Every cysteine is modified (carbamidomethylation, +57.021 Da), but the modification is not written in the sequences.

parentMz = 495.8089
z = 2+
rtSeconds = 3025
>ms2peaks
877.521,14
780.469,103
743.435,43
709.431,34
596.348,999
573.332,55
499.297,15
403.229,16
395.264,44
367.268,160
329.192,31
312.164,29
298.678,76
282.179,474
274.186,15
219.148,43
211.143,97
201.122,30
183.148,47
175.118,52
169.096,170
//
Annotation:
y1	175.118
y3	329.192
y5	499.297
y6	596.348
y6^2+	298.678
y7	709.431
y8	780.469
y9	877.521
b2	211.143
b3	282.179
b4	395.264
y3-NH3	312.164
a2	183.148
a4	367.268
PA internal	169.096
Call: LPAIPGIPGR, probability 99%
Elemental formula: C46H79N13O11 | Mass error: +1.1 ppm | Share of listed intensity explained: 92% | Cleavages seen: 7 of 9 | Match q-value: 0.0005 | Neutral mass: 989.603 Da

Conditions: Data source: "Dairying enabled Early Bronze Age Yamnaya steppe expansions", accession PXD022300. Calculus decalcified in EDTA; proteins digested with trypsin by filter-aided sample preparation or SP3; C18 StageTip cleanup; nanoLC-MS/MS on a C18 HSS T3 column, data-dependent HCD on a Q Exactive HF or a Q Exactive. Experimental condition: organism: Homo sapiens; material: dental calculus (ancient). Proteins were proteolysed with trypsin. Instrument of acquisition: Q Exactive HF.